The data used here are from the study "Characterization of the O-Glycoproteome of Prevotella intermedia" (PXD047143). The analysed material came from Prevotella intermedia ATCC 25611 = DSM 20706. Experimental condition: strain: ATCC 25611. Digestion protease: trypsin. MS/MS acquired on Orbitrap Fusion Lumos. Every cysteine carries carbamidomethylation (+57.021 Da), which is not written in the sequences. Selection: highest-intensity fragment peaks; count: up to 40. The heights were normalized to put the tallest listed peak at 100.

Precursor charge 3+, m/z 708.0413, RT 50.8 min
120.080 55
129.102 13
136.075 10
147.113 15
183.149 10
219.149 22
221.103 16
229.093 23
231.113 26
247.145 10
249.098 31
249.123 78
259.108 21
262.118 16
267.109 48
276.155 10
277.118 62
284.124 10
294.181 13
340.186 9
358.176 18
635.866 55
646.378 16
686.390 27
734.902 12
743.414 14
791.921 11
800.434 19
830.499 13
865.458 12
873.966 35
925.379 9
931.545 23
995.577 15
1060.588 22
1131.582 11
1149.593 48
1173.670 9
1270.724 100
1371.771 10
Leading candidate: EFVFNNTPLETAIKEIEK (prob. 99%)
Elemental formula: C97H152N22O31
Calculated mass: 2121.0994 Da
Precursor mass error: +1.3 ppm
Cleavages seen: 13 of 17
Measured neutral mass: 2121.102 Da
Stretches of unproven order: E1-F2, A12-I13, K14-I16
Interpreted peaks: 147.113 [y1], 276.155 [y2], 646.378 [y5], 830.499 [y7], 931.545 [y8], 1060.588 [y9], 1173.670 [y10], 1270.724 [y11], 635.866 [y11²⁺], 1371.771 [y12], 686.390 [y12²⁺], 743.414 [y13²⁺], 800.434 [y14²⁺], 873.966 [y15²⁺], 277.118 [b2], 129.102 [y1-H2O], 734.902 [y13-NH3²⁺], 791.921 [y14-NH3²⁺], 865.458 [y15-NH3²⁺], 259.108 [b2-H2O], 358.176 [b3-H2O], 249.123 [a2], 219.149 [int FV-CO], 229.093 [int NN], 247.145 [int FV], 262.118 [int FN], 340.186 [int PLE], 120.080 [imm. F]